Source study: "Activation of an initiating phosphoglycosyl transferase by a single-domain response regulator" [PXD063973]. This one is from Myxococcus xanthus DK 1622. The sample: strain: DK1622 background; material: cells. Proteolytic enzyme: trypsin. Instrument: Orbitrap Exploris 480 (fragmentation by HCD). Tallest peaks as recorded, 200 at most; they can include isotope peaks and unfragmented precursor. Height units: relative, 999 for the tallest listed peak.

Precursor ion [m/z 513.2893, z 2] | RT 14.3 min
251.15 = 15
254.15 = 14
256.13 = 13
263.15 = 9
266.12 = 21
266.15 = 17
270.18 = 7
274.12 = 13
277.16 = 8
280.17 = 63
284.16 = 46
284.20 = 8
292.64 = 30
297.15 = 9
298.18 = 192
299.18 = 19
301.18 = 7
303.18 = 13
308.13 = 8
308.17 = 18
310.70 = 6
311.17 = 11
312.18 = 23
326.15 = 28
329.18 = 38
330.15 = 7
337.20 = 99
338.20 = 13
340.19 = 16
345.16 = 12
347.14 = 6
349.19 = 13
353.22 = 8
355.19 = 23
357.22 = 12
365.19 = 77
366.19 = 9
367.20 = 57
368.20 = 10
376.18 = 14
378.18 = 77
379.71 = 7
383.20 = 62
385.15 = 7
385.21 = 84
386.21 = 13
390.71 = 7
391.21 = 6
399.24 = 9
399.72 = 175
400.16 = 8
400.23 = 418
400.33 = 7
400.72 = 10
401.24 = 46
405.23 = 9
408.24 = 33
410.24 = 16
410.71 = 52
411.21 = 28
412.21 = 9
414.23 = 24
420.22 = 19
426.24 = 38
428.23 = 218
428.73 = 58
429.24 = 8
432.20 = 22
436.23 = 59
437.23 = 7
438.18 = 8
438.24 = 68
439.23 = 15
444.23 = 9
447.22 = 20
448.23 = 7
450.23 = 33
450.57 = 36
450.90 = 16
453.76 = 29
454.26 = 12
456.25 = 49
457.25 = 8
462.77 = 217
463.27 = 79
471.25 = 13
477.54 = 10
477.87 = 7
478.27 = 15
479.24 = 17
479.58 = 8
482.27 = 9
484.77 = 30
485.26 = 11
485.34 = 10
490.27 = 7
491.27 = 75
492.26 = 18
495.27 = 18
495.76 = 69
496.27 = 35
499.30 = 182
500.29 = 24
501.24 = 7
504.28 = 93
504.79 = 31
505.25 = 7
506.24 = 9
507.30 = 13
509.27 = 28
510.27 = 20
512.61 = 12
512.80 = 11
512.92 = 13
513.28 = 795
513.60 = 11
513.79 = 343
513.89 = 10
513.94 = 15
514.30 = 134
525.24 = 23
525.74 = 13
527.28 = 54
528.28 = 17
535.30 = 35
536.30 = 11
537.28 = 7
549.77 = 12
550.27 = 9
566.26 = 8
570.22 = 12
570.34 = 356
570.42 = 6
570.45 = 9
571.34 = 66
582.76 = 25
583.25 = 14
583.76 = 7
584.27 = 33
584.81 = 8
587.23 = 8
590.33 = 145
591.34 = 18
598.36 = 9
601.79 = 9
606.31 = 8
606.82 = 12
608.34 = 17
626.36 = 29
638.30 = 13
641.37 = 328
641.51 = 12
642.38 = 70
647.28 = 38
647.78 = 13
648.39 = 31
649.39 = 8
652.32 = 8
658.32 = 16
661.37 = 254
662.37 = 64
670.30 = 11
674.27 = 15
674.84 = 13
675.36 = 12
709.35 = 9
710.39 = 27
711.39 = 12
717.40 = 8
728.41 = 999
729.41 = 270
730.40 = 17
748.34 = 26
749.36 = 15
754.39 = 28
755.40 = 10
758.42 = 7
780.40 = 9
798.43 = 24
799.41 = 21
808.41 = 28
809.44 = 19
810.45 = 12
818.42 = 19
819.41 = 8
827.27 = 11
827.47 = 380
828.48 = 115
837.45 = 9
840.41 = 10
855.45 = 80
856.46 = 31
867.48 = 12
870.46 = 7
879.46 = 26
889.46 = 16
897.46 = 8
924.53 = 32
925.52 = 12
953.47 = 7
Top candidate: TPVSAAVPAGR
ID confidence: 99%
Mods: none | Formula: C44H76N14O14 | Monoisotopic mass: 1024.5665 Da | Precursor mass error: -2.4 ppm | Bonds covered: 8 of 10 | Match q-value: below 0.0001 | From protein: Serine/threonine protein kinase (MXAN_4434, Q1D418) | Species: Myxococcus xanthus | Measured neutral mass: 1024.564 Da | Order taken from the database: A9-R11
Ion assignments: 266.15 internal PVS-H2O, 270.18 a3, 277.16 y6-NH3 2+, 280.17 b3-H2O, 284.16 internal PVS, 298.18 b3, 299.18 b3 iso1, 303.18 y3, 329.18 internal VSAA, 357.22 a4, 367.20 b4-H2O, 383.20 y4-NH3, 385.21 b4, 386.21 b4 iso1, 400.23 y4, 426.24 internal PVSAA, 438.24 b5-H2O, 453.76 y10-H2O 2+, 454.26 y10-H2O 2+ iso1, 456.25 b5, 457.25 b5 iso1, 462.77 y10 2+, 463.27 y10 2+ iso1, 482.27 y5-NH3, 499.30 y5, 504.28 p-H2O 2+, 504.79 p-H2O 2+ iso1, 509.27 b6-H2O, 510.27 b6-H2O iso1, 527.28 b6, 528.28 b6 iso1, 570.34 y6, 571.34 y6 iso1, 598.36 a7, 608.34 b7-H2O, 626.36 b7, 641.37 y7, 642.38 y7 iso1, 710.39 y8-H2O, 711.39 y8-H2O iso1, 728.41 y8, 729.41 y8 iso1, 827.47 y9, 828.48 y9 iso1, 924.53 y10
Likely also present: GLGHAVLC[Carbamidomethyl]AK (2+), giving 365.19 b4, 378.18 y3, 436.23 b5, 491.27 y4, 535.30 b6, 590.33 y5, 648.39 b7, 661.37 y6, 798.43 y7, 808.41 b8, 855.45 y8, 879.46 b9